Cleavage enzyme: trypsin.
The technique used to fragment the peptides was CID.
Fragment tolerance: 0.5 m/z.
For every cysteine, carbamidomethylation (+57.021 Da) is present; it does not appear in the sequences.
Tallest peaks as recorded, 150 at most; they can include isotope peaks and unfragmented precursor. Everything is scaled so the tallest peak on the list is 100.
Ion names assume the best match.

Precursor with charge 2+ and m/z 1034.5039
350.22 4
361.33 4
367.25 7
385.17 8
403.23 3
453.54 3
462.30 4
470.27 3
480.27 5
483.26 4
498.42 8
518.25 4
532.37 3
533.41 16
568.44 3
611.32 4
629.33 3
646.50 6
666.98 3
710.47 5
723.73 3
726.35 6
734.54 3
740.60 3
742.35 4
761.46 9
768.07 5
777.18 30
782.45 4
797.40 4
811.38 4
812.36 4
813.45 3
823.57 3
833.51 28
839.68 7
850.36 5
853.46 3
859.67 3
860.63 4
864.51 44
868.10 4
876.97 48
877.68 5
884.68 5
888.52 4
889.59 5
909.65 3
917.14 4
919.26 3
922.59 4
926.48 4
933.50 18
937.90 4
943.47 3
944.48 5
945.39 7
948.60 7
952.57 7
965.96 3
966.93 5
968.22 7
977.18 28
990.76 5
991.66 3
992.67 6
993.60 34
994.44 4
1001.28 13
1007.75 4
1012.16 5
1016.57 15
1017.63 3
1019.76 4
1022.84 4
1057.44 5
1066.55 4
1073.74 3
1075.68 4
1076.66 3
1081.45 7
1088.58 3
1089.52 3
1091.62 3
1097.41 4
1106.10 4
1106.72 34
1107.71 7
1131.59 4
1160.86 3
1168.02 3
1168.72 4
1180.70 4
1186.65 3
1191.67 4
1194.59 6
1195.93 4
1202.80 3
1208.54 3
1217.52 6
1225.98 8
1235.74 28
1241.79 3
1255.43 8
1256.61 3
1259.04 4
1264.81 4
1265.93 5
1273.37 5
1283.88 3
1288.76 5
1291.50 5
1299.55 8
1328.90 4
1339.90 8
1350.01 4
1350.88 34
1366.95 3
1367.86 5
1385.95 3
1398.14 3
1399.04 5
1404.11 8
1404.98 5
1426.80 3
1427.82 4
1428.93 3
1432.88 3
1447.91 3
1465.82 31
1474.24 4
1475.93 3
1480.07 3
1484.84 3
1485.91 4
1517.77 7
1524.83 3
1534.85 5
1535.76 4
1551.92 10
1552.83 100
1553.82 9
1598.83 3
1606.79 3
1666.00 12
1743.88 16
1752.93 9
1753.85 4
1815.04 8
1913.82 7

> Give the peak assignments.
462.30 y4+, 533.41 y5+, 646.50 y6+, 864.51 y8+, 993.60 y9+, 1106.72 y10+, 1235.74 y11+, 1350.88 y12+, 1465.82 y13+, 1552.83 y14+, 777.18 y14++, 1666.00 y15+, 1752.93 y16+, 876.97 y16++, 933.50 y17++, 977.18 y18++, 403.23 b4+, 1075.68 b10+, 1606.79 b15+, 1743.88 b16+, 1815.04 b17+, 1534.85 y14-H2O+, 385.17 b4-H2O+, 498.42 b5-H2O+, 944.48 b9-H2O+, 1186.65 b11-H2O+, 1517.77 b14-H2O+, 833.51 b8+ or y15++, 994.44 y9+ 13C, 1076.66 b10+ 13C, 1107.71 y10+ 13C, 1553.82 y14+ 13C, 1753.85 y16+ 13C

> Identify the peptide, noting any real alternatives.
DSISISDDELESMIAHAVK(+8.01)
Confidence in the match: confident

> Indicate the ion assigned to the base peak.
That's y14+ at m/z 1552.83, in other words the last 14 residues (SDDELESMIAHAVK), charge 1+.

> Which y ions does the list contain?
y4, y5, y6, y8, y9, y10, y11, y12, y13, y14, y15, y16, y17 and y18.

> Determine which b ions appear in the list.
b4, b10, b15, b16 and b17.

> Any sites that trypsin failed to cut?
None.